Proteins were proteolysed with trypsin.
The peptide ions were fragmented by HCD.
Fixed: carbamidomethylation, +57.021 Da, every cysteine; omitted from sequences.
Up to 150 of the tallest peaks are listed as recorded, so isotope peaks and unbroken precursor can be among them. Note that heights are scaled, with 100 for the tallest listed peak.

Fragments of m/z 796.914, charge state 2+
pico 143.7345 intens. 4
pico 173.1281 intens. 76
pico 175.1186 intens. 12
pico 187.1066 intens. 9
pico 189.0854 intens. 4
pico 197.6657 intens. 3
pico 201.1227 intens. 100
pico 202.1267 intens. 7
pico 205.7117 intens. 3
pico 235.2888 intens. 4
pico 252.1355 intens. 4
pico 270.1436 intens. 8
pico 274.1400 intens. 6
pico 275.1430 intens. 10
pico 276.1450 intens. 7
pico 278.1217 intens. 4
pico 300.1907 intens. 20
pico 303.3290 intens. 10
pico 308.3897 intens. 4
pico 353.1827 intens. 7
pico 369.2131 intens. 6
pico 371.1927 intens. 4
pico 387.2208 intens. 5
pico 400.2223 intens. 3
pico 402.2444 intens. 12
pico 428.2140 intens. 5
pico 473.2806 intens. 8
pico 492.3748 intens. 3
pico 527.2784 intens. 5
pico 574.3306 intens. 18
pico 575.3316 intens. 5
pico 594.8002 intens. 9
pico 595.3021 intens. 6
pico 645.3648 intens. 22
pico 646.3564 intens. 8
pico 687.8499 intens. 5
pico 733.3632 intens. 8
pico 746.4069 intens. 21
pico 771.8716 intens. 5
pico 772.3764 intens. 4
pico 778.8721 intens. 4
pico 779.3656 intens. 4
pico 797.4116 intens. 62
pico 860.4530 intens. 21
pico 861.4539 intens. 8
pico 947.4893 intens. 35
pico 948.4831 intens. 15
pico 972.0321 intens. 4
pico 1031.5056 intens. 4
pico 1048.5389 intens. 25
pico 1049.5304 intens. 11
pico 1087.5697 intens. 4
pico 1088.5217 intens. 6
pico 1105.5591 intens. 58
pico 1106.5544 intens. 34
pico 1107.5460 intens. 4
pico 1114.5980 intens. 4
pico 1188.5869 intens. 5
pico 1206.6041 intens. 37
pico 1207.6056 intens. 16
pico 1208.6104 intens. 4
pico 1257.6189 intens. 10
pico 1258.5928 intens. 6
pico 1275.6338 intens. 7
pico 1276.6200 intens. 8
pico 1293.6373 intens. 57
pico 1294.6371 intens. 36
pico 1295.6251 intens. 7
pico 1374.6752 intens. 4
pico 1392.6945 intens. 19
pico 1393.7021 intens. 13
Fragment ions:
y1	175.12
y4	402.24
y5	473.28
y6	574.33
y7	645.36
y8	746.41
y9	860.45
y10	947.49
y11	1048.54
y12	1105.56
y13	1206.60
y14	1293.64
y15	1392.69
b2	201.12
b3	300.19
b4	387.22
b8	733.36
y11-NH3	1031.51
y12-NH3	1088.52
y13-H2O	1188.59
y13-H2O^2	594.80
y14-H2O	1275.63
y14-NH3	1276.62
y15-H2O	1374.68
y15-H2O^2	687.85
b4-H2O	369.21
b6-H2O	527.28
a2	173.13
int. VS	187.11
int. ST	189.09
int. TAT	274.14
b2+i	202.13
y6+i	575.33
y13-H2O^2+i	595.30
y9+i	861.45
y12+i	1106.55
y13+i	1207.61
y13+2i	1208.61
y14+i	1294.64
y15+i	1393.70
What it could be: {"TVVSTGTSNTATAGAVR": "99%"}
Theoretical neutral mass: 1591.8166 Da
Share of listed intensity explained: 76%
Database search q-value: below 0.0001
Observed mass: 1591.813 Da
Order not shown by the fragments: T1-V2, G14-V16